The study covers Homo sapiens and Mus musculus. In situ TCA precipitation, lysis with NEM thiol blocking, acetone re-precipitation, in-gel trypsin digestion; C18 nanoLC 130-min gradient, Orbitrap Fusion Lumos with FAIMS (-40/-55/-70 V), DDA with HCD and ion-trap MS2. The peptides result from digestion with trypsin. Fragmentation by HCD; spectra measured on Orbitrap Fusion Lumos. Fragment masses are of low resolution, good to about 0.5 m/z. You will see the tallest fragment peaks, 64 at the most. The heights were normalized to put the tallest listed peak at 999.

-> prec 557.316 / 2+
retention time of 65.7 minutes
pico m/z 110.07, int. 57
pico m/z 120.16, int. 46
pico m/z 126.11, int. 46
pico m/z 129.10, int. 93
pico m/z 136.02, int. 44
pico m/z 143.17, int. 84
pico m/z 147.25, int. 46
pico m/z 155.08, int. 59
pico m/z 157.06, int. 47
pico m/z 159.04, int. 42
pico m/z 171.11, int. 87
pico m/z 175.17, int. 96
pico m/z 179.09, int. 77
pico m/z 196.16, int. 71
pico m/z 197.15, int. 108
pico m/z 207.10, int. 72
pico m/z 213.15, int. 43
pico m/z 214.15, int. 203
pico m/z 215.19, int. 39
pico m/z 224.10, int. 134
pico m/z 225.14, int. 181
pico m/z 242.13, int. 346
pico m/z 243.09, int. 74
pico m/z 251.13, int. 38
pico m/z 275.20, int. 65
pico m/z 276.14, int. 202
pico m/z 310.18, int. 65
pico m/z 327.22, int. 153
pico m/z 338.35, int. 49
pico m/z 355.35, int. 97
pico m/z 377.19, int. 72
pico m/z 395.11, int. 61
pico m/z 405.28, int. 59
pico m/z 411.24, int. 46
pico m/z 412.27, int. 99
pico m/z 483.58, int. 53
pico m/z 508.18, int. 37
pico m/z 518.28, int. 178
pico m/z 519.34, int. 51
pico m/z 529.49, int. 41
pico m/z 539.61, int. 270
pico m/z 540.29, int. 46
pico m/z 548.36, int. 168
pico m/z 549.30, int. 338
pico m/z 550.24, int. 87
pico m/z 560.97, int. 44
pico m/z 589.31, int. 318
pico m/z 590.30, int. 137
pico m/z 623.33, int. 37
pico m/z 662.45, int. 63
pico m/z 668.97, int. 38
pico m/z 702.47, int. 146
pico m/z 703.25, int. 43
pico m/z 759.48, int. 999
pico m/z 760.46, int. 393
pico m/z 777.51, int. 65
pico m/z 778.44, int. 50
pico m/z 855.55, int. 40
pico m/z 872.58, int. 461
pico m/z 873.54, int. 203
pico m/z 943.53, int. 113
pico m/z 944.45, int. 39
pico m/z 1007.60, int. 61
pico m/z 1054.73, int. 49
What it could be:
- (+42.01)-QAIGIALETR [0.75]
Interpreted peaks: [(175.17, "y1 +R"), (276.14, "y2 +T"), (405.28, "y3 +E"), (518.28, "y4 +L"), (589.31, "y5 +A"), (702.47, "y6 +I"), (759.48, "y7 +G"), (872.58, "y8 +I"), (943.53, "y9 +A"), (171.11, "b1 +(+42.01)-Q"), (242.13, "b2 +A"), (355.35, "b3 +I"), (412.27, "b4 +G"), (157.06, "y1-H2O"), (855.55, "y8-NH3"), (224.10, "b2-H2O"), (225.14, "b2-NH3"), (338.35, "b3-NH3"), (143.17, "a1"), (214.15, "a2"), (327.22, "a3"), (548.36, "prec-H2O++"), (519.34, "y4 M+1"), (590.30, "y5 M+1"), (760.46, "y7 M+1"), (873.54, "y8 M+1"), (944.45, "y9 M+1")]